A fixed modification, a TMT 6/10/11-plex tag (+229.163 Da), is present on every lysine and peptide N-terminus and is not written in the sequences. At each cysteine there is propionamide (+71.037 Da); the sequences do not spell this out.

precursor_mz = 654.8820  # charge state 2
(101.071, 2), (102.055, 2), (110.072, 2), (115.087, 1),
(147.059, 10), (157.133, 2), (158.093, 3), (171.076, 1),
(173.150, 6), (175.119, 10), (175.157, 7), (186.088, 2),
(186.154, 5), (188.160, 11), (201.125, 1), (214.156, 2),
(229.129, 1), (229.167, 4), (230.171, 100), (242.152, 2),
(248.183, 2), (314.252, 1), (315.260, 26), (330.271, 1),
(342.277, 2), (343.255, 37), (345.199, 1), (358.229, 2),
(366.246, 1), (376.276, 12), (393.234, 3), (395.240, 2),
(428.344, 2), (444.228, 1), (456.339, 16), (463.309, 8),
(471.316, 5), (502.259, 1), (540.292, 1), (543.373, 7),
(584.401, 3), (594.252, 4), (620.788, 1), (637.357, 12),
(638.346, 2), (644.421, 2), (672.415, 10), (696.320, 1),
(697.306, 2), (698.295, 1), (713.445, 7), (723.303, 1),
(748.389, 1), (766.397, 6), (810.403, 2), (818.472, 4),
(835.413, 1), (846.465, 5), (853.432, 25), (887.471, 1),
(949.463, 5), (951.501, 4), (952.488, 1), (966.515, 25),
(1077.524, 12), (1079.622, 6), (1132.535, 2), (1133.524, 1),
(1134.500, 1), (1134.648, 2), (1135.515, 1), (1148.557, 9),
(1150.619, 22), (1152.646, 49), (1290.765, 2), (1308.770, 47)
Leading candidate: IISECSK [secure]
Modified residues: only the fixed ones | Formula: C51[13C]8H103N11[15N]2O17S | Bond coverage: 6 of 6 | Neutral mass: 1307.749 Da | Residues whose order the peaks leave open: none
Peak assignments:
| m/z | ion |
|---|---|
| 230.17 | cleaved tag |
| 1308.77 | prec+ |
| 343.26 | b_1+ |
| 315.26 | a_1+ |
| 966.52 | y_6+ |
| 853.43 | y_5+ |
| 456.34 | b_2+ |
| 637.36 | y_3+ |
| 376.28 | y_1+ |
| 672.42 | b_4+ |
| 463.31 | y_2+ |
| 543.37 | b_3+ |
| 766.40 | y_4+ |
| 846.47 | b_5+ |
| 818.47 | a_5+ |
| 644.42 | a_4+ |
| 428.34 | a_2+ |
| 102.06 | immonium E |
| 748.39 | y_4-H2O+ |
| 835.41 | y_5-H2O+ |

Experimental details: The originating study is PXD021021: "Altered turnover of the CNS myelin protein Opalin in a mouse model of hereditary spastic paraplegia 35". The material is from Mus musculus. Sample conditions: material: brain myelin; mixed conditions: wild type and FA2H knockout at 6, 13 and 17 months. Cleaved with trypsin. Recorded on LTQ Orbitrap Velos. Fragment m/z values are singly charged equivalents where a charge could be assigned, and as recorded otherwise.